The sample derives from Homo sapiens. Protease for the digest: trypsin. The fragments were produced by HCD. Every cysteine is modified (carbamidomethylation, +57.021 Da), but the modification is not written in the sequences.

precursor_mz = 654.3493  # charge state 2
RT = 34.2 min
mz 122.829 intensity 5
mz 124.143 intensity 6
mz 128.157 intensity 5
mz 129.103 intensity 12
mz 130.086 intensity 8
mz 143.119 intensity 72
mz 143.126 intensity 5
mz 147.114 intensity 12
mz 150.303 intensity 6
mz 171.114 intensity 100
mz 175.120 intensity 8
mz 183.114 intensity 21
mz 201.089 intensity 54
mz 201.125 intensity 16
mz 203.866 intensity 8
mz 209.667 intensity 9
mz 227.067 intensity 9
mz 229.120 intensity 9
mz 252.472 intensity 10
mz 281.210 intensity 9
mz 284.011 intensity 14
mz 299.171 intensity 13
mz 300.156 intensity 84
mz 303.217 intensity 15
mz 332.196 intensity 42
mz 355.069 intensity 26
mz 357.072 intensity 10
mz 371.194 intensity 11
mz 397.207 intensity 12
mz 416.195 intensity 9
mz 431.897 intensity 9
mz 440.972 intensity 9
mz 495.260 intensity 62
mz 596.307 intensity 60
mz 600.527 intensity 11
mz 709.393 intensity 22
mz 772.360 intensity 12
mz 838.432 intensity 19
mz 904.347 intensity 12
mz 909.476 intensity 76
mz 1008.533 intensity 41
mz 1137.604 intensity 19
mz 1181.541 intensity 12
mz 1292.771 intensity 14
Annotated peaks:
147.11 → y1 +K
332.20 → y3 +GQ
495.26 → y4 +Y
596.31 → y5 +T
709.39 → y6 +I
838.43 → y7 +E
909.48 → y8 +A
1008.53 → y9 +V
171.11 → b2 +VA
300.16 → b3 +Q[+0.9840]
129.10 → y1-H2O
130.09 → y1-NH3
143.12 → a2
201.09 → int AQ[+0.9840]
201.13 → int Q[+0.9840]V-CO
229.12 → int Q[+0.9840]V
371.19 → int AQ[+0.9840]VA
Candidate: VAQ[+0.9840]VAEITYGQK, confident, 99%
PTMs: deamidation on Q3; Precursor mass error: +5.5 ppm; Explained intensity: 70%; Bond coverage: 9 of 11; Organism: Homo sapiens; Observed mass: 1306.684 Da; Residues the ladder does not order: V1-A2, G10-Q11